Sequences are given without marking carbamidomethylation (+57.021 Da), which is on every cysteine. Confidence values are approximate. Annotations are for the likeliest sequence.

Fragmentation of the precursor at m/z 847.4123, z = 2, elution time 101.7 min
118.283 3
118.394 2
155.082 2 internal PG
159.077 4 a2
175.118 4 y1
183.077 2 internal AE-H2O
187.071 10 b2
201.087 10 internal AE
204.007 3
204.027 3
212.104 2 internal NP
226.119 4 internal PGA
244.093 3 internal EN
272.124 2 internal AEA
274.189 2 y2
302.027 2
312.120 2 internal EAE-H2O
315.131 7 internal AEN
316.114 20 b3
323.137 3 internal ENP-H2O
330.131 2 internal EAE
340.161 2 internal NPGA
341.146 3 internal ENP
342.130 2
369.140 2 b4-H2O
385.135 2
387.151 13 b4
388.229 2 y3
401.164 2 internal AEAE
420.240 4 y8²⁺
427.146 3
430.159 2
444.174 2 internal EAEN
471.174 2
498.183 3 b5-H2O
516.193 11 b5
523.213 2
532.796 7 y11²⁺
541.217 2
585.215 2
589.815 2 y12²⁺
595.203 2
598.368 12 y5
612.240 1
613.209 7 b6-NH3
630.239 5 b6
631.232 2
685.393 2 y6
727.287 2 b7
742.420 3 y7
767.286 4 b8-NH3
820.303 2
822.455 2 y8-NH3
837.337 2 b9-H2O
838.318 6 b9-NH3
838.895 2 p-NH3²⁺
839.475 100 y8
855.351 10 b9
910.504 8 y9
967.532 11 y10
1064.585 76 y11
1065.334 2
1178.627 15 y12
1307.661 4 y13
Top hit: DAEAENPGAPGSPLNVR
Estimated confidence: 0.99
Mass error: +2.0 ppm
Share of listed intensity explained: 91%
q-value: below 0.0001
Observed mass: 1692.810 Da
Order taken from the database: D1-A2, P13-L14

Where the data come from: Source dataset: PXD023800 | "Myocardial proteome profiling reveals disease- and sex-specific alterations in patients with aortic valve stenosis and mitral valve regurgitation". The sample analysed here came from Homo sapiens. Enzyme used for proteolysis: trypsin. MS2 fragmentation method: HCD.